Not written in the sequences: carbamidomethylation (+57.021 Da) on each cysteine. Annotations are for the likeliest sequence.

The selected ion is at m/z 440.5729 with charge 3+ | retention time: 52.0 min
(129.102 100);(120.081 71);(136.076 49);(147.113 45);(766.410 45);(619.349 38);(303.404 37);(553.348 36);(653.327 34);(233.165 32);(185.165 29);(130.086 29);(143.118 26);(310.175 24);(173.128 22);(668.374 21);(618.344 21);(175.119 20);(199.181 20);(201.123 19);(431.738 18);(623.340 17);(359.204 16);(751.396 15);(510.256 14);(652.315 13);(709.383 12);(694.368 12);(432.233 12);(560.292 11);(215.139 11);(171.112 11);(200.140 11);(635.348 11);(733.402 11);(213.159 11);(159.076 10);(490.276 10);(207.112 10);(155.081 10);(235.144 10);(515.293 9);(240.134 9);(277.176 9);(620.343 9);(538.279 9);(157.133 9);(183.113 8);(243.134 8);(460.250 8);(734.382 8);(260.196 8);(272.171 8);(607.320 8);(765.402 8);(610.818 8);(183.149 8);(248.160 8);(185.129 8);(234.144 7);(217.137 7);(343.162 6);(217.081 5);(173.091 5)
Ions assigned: y1-H2O at 129.102, Y immonium at 136.076, y1 at 147.113, y1-NH3 at 130.086, y2 at 310.175, y5 at 623.340, y4 at 510.256, b2 at 200.140, b2-NH3 at 183.113
Assignment: KAPSNQALEAYK (highly likely)
Theoretical neutral mass: 1318.6881 Da; Precursor error: +6.6 ppm; Matched intensity: 26%; Bond coverage: 5 of 11; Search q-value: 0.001; Order taken from the database: K1-A2, P3-A7, E9-A10

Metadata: Protease for the digest: trypsin. Fragmentation mode: HCD.